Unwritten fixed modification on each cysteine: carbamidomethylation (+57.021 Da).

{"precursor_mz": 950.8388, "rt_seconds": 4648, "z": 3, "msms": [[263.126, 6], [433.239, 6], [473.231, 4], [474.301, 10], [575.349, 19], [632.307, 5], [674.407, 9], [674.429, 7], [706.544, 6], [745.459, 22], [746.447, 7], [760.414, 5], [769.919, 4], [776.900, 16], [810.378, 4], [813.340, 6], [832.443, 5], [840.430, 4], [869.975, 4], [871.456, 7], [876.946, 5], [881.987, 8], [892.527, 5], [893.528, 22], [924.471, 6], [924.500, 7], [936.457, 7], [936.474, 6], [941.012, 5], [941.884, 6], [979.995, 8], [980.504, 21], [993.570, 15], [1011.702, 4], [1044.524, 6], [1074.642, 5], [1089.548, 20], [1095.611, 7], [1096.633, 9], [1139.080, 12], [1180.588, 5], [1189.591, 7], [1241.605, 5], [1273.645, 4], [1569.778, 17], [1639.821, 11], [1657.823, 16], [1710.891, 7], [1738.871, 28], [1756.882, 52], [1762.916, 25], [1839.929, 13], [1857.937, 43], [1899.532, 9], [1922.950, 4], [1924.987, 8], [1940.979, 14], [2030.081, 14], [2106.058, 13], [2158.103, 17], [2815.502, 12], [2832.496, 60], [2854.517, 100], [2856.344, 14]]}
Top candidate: EKYLTWGPLPEAGQSVTTFAVTSVLR (0.90)
Modified residues: none; Elemental formula: C131H204N32O39; Mass error: -0.6 ppm; Intensity explained: 43%; Cleavages seen: 10 of 25; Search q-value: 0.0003; Neutral mass: 2849.495 Da; Order not fixed by the main ion series: E1-W6, G7-L9, P10-S15, S23-R26
Annotation: 1756.882 b16, 1857.937 b17, 1738.871 b16-H2O, 1762.916 y17, 745.459 y7, 575.349 y5, 776.900 b14-H2O^2, 1657.823 b15, 993.570 y9, 2030.081 y20, 1940.979 b18-H2O, 1839.929 b17-H2O, 2106.058 b19, 1639.821 b15-H2O, 474.301 y4, 881.987 y17^2, 979.995 b18^2, 674.429 y6, 1044.524 b19-H2O^2, 760.414 y15-NH3^2, 1180.588 b22-NH3^2, 892.527 y8, 1273.645 b24-NH3^2

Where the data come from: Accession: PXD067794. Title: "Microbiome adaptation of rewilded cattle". Organism(s): Bos taurus. Microbial cells washed off faeces with tert-butanol/Tween buffer, bead-beaten in SDS lysis buffer, cleaned by SDS-PAGE, in-gel trypsin digestion; nano-LC-MS/MS on a timsTOF Pro. Sample details: material: feces; setting: rewilded free-ranging herd, forest and coastal foraging; extract: microbial cell protein, in-gel tryptic digest. Proteins were subjected to digestion with trypsin. Data were collected on timsTOF Pro.